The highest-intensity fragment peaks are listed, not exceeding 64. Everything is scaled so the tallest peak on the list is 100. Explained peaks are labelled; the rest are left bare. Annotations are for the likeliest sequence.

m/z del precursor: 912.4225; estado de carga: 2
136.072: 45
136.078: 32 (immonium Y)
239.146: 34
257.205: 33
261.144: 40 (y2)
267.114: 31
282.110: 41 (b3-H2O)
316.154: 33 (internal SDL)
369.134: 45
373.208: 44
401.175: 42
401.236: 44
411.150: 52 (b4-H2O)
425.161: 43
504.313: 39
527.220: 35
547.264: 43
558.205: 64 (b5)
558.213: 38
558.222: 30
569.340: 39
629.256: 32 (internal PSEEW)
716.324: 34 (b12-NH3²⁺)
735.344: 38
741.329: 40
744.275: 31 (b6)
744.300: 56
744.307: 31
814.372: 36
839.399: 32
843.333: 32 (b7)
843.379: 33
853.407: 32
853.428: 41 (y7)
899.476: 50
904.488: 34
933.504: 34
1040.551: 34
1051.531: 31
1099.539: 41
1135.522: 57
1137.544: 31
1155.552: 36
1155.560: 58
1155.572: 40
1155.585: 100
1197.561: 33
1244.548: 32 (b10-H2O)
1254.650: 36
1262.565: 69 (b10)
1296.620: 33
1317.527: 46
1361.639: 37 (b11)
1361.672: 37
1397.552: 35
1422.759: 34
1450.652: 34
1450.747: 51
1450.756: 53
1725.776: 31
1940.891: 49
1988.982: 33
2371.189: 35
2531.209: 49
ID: DPSEEWVQKYVSDLE
Probability: 0.99
Lower-ranked matches: nothing close
Mods: none
Elemental formula: C81H118N18O30
Calculated monoisotopic mass: 1822.8261 Da
Matched intensity: 22%
Cleavages seen: 7 of 14

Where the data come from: Biological source: Homo sapiens. Sample conditions: run type: fraction series; strain: IHW09063; material: HLA-homozygous B lymphoblastoid cells; medium: RPMI with 15% fetal bovine serum and sodium pyruvate; extract: HLA-DQ-bound peptides (SPVL3 antibody affinity eluate); fraction: RP-HPLC fraction 25. Was there a digestion step? No, the peptides were measured without protease treatment. Run on TripleTOF 5600.